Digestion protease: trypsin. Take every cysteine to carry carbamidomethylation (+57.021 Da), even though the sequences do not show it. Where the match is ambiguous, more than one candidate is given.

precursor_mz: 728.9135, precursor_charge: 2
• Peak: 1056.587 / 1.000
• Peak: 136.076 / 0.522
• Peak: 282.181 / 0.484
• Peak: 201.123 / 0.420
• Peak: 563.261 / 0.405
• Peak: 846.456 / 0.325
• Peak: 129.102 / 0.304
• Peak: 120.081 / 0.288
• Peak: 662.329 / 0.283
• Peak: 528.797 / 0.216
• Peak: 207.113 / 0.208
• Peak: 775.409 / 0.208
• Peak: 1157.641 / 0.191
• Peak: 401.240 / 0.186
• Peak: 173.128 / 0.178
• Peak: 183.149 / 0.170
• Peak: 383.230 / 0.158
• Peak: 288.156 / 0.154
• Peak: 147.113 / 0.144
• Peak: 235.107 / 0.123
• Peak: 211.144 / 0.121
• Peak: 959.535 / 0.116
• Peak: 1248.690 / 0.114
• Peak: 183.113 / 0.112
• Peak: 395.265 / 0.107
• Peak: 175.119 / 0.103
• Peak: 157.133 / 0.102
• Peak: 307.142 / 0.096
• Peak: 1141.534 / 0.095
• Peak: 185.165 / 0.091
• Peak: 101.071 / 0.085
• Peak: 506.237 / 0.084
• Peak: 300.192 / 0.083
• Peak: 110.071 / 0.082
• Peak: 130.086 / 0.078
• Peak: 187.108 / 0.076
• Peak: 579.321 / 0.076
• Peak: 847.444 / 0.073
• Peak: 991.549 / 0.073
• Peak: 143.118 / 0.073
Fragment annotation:
m/z 147.113: y1
m/z 307.142: y2
m/z 506.237: y5
m/z 563.261: y6
m/z 662.329: y7
m/z 775.409: y8
m/z 846.456: y9
m/z 959.535: y10
m/z 1056.587: y11
m/z 528.797: y11++
m/z 1157.641: y12
m/z 579.321: y12++
m/z 201.123: b2
m/z 300.192: b3
m/z 401.240: b4
m/z 129.102: y1-H2O
m/z 130.086: y1-NH3
m/z 183.113: b2-H2O
m/z 282.181: b3-H2O
m/z 383.230: b4-H2O
m/z 173.128: a2
m/z 183.149: int(PI-CO)
m/z 187.108: int(SV)
m/z 211.144: int(PI)
m/z 288.156: int(SVT)
m/z 395.265: int(PIAL)
Possible sequences: {"ISVTPIALVGGAACK": "99%"}
Mods: only the fixed ones | Formula: C64H113N17O19S | Monoisotopic mass: 1455.8119 Da | Share of listed intensity explained: 74% | Measured neutral mass: 1455.812 Da